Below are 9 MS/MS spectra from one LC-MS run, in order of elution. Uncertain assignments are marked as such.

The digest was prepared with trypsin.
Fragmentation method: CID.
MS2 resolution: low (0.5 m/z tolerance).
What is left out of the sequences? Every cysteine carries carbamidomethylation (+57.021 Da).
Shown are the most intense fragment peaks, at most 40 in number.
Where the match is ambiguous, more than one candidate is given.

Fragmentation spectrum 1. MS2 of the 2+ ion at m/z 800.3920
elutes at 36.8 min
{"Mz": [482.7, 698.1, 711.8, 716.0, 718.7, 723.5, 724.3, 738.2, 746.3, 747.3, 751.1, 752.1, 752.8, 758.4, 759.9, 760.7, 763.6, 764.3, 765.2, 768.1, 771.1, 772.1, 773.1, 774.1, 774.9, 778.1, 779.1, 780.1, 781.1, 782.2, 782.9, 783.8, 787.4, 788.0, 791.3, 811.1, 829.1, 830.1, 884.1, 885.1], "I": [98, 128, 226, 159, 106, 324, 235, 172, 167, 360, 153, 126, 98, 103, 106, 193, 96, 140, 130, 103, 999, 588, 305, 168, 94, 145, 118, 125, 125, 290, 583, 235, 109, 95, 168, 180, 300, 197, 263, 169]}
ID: VASEDDVIPEETPAK
Probability: 60%
Alternatives: something else 40%
Marked peaks:
771.1 y_7
884.1 y_8
716.0 b_7
829.1 b_8
698.1 b_7-H2O
811.1 b_8-H2O
791.3 precursor-H2O^2
772.1 y_7 13C
830.1 b_8 13C
885.1 y_8 13C

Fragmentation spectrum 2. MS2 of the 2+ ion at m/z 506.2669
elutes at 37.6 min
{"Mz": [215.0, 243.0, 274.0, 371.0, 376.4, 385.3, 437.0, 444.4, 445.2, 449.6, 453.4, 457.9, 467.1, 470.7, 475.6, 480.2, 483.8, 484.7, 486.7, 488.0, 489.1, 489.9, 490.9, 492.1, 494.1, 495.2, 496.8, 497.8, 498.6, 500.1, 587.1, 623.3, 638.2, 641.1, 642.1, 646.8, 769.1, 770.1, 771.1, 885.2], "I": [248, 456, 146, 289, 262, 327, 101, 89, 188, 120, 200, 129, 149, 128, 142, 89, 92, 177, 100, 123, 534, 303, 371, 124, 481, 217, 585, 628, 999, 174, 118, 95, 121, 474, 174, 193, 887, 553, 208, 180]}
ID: IEQFGYVR
Probability: 99%
Modifications: none; Order not fixed by the main ion series: V7-R8
Marked peaks:
274.0 y_2
437.0 y_3
494.1 y_4
641.1 y_5
769.1 y_6
385.3 y_6^2
449.6 y_7^2
243.0 b_2
371.0 b_3
500.1 b_4-H2O
215.0 a_2
496.8 precursor-H2O^2
495.2 y_4 13C
642.1 y_5 13C
770.1 y_6 13C

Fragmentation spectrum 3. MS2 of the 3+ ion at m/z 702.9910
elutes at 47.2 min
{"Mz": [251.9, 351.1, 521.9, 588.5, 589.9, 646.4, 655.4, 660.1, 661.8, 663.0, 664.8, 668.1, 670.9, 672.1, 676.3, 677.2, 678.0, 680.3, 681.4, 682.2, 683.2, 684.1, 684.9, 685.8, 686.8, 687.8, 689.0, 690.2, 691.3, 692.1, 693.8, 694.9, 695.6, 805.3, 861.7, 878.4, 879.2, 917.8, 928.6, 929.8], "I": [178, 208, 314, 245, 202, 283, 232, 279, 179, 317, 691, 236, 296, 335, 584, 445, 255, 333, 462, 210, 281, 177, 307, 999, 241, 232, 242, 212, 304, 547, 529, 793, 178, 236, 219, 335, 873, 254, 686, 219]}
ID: NHVGFDSDSYLDLHGVGM[+15.9949]K
Probability: 60%
Alternatives: something else 40%
Marked peaks:
928.6 y_17^2
251.9 b_2
351.1 y_3 or b_3
676.3 y_12^2 or b_12^2
879.2 y_16^2 or b_16^2

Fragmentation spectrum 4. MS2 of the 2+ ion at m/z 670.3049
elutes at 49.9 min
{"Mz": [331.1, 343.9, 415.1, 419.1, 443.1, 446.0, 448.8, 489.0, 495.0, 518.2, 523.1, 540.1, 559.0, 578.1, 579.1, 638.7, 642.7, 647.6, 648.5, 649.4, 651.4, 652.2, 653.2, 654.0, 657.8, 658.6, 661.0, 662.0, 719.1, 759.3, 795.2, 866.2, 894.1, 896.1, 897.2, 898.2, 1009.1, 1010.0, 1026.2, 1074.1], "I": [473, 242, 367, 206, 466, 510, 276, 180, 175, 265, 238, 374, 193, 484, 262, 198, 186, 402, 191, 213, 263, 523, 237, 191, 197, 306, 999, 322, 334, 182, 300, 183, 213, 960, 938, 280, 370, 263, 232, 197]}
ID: ALECFCLDPSK
Probability: 99%
Modifications: only the fixed ones; Order not fixed by the main ion series: A1-L2, P9-K11
Marked peaks:
331.1 y_3
446.0 y_4
559.0 y_5
719.1 y_6
866.2 y_7
1026.2 y_8
578.1 y_9^2
894.1 b_7
1009.1 b_8
661.0 precursor-H2O^2
1010.0 b_8 13C

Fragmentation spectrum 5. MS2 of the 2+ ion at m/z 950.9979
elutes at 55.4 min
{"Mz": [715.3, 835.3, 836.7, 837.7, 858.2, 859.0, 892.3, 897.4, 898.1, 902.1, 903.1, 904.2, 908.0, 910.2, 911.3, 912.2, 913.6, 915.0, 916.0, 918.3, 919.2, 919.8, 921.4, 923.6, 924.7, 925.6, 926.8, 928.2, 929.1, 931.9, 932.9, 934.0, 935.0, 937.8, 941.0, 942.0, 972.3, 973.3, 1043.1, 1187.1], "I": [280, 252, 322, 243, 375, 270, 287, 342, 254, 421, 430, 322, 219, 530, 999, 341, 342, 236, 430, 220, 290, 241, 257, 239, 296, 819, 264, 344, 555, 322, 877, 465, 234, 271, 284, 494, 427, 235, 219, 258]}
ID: VAEAEEQTAGGLLLTEAAK
Probability: 60%
Alternatives: something else 40%
Marked peaks:
972.3 y_10
858.2 b_8
929.1 b_9
1043.1 b_11
942.0 precursor-H2O^2
973.3 y_10 13C

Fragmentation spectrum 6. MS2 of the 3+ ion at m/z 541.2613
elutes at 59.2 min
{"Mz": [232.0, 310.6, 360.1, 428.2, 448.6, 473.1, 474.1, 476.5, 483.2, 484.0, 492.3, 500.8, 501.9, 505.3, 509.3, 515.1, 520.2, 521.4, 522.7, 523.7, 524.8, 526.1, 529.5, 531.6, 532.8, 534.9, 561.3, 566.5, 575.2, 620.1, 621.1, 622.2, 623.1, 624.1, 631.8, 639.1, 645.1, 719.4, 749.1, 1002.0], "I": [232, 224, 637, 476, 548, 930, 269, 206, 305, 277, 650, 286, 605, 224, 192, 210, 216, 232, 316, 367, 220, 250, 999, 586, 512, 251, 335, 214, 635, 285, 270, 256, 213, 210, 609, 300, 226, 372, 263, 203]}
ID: QAYYLSM[+15.9949]EFLQGR
Probability: 99%
Modifications: oxidation on M7; Order not fixed by the main ion series: Q1-Y4, G12-R13
Marked peaks:
232.0 y_2
360.1 y_3
473.1 y_4
620.1 y_5
310.6 y_5^2
749.1 y_6
448.6 y_7^2
492.3 y_8^2
526.1 b_4
639.1 b_5
501.9 b_8^2
575.2 b_9^2
631.8 b_10^2
428.2 b_7-H2O^2
474.1 y_4 13C

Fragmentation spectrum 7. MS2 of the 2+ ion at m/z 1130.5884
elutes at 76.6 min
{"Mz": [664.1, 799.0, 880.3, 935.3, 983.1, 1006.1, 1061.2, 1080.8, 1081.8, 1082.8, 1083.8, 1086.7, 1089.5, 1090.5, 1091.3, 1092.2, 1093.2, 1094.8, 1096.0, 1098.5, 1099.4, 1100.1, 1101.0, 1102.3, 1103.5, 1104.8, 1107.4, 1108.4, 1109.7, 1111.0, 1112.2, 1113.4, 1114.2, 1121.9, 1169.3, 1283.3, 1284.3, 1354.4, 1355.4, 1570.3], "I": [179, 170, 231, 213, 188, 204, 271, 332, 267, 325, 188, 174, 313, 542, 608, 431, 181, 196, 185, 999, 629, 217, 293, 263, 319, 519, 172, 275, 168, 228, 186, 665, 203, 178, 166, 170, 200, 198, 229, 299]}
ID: VPVTM[+15.9949]FGGTANYASALYLAAVK
Probability: 90%
Modifications: oxidation on M5; Order not fixed by the main ion series: P2-V3, T4-T9, S14-L16, Y17-K22
Marked peaks:
664.1 y_6
935.3 y_9
1006.1 y_10
1169.3 y_11
1283.3 y_12
1354.4 y_13
983.1 y_19^2
1080.8 y_21^2
1091.3 b_11
1092.2 b_11 13C

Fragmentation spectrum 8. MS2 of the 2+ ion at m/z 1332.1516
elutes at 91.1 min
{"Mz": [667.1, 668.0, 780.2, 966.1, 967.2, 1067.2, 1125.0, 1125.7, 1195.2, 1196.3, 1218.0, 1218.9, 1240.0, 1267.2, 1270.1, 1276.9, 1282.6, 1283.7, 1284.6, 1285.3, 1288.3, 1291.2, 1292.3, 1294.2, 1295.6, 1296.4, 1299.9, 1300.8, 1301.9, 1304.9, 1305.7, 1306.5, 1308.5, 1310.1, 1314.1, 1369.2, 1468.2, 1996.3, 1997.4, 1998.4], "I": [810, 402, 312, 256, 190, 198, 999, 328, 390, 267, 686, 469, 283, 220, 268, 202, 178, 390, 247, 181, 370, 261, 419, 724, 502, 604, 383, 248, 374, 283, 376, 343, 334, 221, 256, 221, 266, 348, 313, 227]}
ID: DIWPSNDEIAEVVQTSVLPEM[+15.9949]FK
Probability: 90%
Modifications: oxidation on M21; Order not fixed by the main ion series: D1-I2, P4-E11, S16-V17, P19-K23
Marked peaks:
667.1 y_5
780.2 y_6
966.1 y_8
1067.2 y_9
1195.2 y_10
1294.2 y_11
1125.0 y_20^2
1218.0 y_21^2
1270.1 b_11
1369.2 b_12
668.0 y_5 13C
967.2 y_8 13C
1196.3 y_10 13C

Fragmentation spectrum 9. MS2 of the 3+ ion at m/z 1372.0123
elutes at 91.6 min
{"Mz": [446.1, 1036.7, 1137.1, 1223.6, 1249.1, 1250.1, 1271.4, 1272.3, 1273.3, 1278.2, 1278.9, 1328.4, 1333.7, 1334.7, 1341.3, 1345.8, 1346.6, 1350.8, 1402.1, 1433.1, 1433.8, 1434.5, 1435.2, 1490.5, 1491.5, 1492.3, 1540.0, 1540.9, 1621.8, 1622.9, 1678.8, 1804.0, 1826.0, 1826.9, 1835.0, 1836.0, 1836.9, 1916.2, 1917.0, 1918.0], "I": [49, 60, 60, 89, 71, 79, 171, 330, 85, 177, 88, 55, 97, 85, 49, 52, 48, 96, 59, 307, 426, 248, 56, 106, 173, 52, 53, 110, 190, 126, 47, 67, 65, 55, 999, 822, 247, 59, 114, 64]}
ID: NPAYPDTLYVDPLIGPDTVSTM[+15.9949]PDQALLAFIDHGTPSR
Probability: 90%
Modifications: oxidation on M22; Order not fixed by the main ion series: N1-A3, P5-T7, Y9-V10, P12-I14, G15-D17, T18-R38
Marked peaks:
1137.1 y_21^2
1271.4 y_24^2
1433.1 y_27^2
1490.5 y_28^2
1621.8 y_30^2
1678.8 y_31^2
1835.0 y_34^2
1223.6 y_34^3
1278.2 y_35^3
446.1 b_4
1826.0 y_34-H2O^2